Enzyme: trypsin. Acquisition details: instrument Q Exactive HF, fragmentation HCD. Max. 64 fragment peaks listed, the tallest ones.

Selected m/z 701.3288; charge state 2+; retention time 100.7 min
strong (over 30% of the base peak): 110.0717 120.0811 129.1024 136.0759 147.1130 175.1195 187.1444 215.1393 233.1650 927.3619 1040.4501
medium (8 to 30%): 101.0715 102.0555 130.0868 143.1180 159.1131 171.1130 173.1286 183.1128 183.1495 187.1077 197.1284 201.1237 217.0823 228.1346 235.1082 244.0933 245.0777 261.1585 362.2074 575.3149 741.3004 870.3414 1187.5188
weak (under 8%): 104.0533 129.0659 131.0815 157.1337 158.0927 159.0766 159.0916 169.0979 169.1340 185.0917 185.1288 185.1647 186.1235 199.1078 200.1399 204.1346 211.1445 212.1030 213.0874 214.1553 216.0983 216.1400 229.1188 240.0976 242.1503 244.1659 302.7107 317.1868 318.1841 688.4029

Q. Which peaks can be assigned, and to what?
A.
mz,ion
175.1195,y1 +R
741.3004,y6
870.3414,y7 +E
927.3619,y8 +G
1040.4501,y9 +I
1187.5188,y10 +F
215.1393,b2 +TL
362.2074,b3 +F
158.0927,y1-NH3
197.1284,b2-H2O
187.1444,a2
143.1180,internal IG-CO
171.1130,internal IG
233.1650,internal LF-CO
244.0933,internal GEG
261.1585,internal LF
318.1841,internal FIG
102.0555,E immonium
120.0811,F immonium
136.0759,Y immonium
216.1400,b2 13C

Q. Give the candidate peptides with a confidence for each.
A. TLFIGEGN[Deamidated]AC[Carbamidomethyl]YR [highly likely, 90%]

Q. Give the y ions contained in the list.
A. y1, y6, y7, y8, y9 and y10.

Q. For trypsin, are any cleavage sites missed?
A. Count: 0.